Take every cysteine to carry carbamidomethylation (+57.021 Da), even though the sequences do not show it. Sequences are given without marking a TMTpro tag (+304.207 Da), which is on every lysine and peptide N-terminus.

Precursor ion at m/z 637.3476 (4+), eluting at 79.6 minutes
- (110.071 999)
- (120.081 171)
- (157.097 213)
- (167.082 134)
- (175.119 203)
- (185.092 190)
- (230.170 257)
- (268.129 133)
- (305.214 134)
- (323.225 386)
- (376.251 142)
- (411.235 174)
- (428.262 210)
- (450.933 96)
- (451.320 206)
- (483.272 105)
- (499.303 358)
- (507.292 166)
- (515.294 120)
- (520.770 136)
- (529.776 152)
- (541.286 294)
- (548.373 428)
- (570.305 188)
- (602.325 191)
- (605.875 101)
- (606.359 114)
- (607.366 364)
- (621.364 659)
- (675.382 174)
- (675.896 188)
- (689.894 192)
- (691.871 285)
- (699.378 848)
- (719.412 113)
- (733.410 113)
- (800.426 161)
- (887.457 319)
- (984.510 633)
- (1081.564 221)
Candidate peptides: {"ELHTADSVVNGSAQADVPK": "60%"}
Precursor neutral mass: 2545.361 Da
Fragment assignments:
  110.07 imm(H)
  305.21 cleaved tag
  451.32 y1
  520.77 b7-H2O++
  529.78 b7++
  548.37 y2
  570.31 b8-H2O++

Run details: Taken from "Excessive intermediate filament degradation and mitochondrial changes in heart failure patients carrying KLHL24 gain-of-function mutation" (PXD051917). Sampled organism(s): Homo sapiens. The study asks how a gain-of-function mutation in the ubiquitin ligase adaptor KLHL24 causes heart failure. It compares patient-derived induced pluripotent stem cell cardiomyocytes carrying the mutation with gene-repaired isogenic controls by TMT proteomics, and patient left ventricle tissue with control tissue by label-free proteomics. Proteins were cut into peptides with trypsin. Instrument used: Orbitrap Exploris 480. Fragmentation used: HCD.